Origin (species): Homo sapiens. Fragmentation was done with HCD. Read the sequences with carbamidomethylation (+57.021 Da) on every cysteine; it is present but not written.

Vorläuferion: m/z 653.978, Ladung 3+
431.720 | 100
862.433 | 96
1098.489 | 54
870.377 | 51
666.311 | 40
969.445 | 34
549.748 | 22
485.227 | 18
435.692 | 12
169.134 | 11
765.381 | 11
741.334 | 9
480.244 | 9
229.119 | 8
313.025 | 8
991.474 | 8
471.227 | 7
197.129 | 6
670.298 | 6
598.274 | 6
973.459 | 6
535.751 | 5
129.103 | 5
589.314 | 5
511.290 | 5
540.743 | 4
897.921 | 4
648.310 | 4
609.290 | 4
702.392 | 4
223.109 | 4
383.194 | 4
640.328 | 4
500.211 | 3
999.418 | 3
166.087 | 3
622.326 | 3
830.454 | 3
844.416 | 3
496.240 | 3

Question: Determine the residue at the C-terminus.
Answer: Phenylalanine (F)

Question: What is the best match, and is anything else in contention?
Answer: GSGHPAYAEVEPVGEKEGF
Estimated probability: 99%

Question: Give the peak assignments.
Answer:
166.087 → y1
169.134 → int PV-CO
197.129 → int PV
223.109 → y2
229.119 → int EV
383.194 → y7++
431.720 → y8++
435.692 → b9++
480.244 → y4
485.227 → b10++
496.240 → y9++
511.290 → int PVGEK
540.743 → b11-H2O++
549.748 → b11++
598.274 → b12++
609.290 → y5
640.328 → int PVGEKE
666.311 → y6
670.298 → b7
741.334 → b8
765.381 → y7
844.416 → y8-H2O
862.433 → y8
870.377 → b9
897.921 → b18++
969.445 → b10
973.459 → y9-H2O
991.474 → y9
1098.489 → b11

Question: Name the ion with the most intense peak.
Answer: The peak at m/z 431.720 is the ion y8++, which here means the last 8 residues (PVGEKEGF), charge 2+.